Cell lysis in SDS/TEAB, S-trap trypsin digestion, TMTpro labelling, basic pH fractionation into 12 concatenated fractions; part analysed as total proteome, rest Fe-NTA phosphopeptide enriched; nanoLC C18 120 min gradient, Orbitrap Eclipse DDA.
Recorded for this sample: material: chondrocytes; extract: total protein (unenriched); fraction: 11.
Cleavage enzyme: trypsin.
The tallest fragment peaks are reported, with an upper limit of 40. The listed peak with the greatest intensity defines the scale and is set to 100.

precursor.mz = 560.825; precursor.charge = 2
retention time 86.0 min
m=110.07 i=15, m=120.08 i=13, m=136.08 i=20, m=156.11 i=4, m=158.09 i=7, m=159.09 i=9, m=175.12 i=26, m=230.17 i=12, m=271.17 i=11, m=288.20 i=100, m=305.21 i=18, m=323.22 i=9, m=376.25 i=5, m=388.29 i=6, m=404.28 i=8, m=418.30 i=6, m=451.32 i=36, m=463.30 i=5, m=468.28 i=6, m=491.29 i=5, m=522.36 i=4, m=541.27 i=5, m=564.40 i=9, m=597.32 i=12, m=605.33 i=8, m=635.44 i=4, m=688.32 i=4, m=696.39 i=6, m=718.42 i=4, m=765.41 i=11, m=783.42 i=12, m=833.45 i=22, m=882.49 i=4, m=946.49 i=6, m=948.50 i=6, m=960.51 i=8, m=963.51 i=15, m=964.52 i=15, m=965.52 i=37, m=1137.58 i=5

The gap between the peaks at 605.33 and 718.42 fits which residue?
The step is 113.09; leucine or isoleucine (L/I) has residue mass 113.08 and matches it.

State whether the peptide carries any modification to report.
Yes (a TMTpro tag on the N-terminus).

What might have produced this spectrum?
- [+304.2071]-WGGLDLR (0.98)

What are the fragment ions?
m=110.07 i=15 n/a, m=120.08 i=13 n/a, m=136.08 i=20 n/a, m=156.11 i=4 n/a, m=158.09 i=7 y1-NH3, m=159.09 i=9 imm(W), m=175.12 i=26 y1, m=230.17 i=12 n/a, m=271.17 i=11 y2-NH3, m=288.20 i=100 y2, m=305.21 i=18 whole tag, m=323.22 i=9 n/a, m=376.25 i=5 n/a, m=388.29 i=6 n/a, m=404.28 i=8 n/a, m=418.30 i=6 n/a, m=451.32 i=36 n/a, m=463.30 i=5 a1, m=468.28 i=6 n/a, m=491.29 i=5 b1, m=522.36 i=4 n/a, m=541.27 i=5 n/a, m=564.40 i=9 n/a, m=597.32 i=12 n/a, m=605.33 i=8 b3, m=635.44 i=4 n/a, m=688.32 i=4 n/a, m=696.39 i=6 n/a, m=718.42 i=4 b4, m=765.41 i=11 n/a, m=783.42 i=12 n/a, m=833.45 i=22 b5, m=882.49 i=4 n/a, m=946.49 i=6 n/a, m=948.50 i=6 n/a, m=960.51 i=8 n/a, m=963.51 i=15 n/a, m=964.52 i=15 n/a, m=965.52 i=37 n/a, m=1137.58 i=5 n/a

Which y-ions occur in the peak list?
y1 and y2.

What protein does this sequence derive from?
Splicing factor, arginine/serine-rich 19 (Scaf1, Q5U4C3), residues 470 to 476.